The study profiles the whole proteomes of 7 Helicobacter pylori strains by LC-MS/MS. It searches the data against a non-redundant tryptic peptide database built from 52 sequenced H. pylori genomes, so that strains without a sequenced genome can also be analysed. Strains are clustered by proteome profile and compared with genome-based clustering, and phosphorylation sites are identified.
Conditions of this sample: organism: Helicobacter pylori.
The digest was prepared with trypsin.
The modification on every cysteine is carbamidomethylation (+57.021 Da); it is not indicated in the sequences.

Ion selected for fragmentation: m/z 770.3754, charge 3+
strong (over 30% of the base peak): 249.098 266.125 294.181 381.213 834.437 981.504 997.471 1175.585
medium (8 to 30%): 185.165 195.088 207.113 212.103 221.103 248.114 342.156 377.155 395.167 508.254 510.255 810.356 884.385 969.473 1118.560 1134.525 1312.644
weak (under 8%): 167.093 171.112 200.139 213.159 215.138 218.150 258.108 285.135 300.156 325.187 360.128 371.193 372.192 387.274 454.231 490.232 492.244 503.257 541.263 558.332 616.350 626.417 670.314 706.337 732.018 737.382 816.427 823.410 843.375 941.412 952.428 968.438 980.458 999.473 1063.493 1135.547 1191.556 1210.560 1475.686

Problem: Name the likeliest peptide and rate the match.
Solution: HQEIFDNLHGHFPNIESFK
Posterior probability: 0.99

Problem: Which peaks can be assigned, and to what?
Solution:
167.093  internal HG-CO
195.088  internal HG
212.103  internal PN
248.114  b2-H2O
249.098  b2-NH3
258.108  internal QE
266.125  b2
285.135  internal HF
294.181  y2
325.187  internal PNI
342.156  internal GHF
371.193  internal QEI
377.155  b3-H2O
381.213  y3
395.167  b3
454.231  internal PNIE
490.232  internal IFDN
492.244  y4-H2O
508.254  b4
510.255  y4
541.263  internal PNIES
737.382  y6
816.427  y7-H2O
834.437  y7
884.385  b7
969.473  a8
981.504  y8
997.471  b8
999.473  b17-H2O²⁺
1118.560  y9
1134.525  b9
1175.585  y10
1191.556  b10
1312.644  y11
1475.686  b12

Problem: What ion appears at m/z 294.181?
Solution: m/z 294.181: y2, the last 2 residues (FK), charge 1+.

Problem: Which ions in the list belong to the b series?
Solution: b2, b3, b4, b7, b8, b9, b10 and b12.